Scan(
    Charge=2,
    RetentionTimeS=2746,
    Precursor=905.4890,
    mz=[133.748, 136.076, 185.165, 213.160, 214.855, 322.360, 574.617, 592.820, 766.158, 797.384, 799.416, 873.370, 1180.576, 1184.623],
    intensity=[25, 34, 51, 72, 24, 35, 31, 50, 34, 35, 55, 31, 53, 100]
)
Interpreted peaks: 1184.623 y11, 592.820 y11^2+, 799.416 y15^2+, 213.160 b2, 1180.576 b11, 185.165 a2
Plausible peptides: {"IVLANDPDADRLAVAEK": 0.60, "anything else": 0.40}
Precursor neutral mass: 1808.963 Da

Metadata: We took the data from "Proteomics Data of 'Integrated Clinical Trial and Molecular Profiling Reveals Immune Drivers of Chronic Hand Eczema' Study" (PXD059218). Species of origin: Homo sapiens. The peptides result from digestion with trypsin. Which instrument and fragmentation? Orbitrap Exploris 480 and HCD.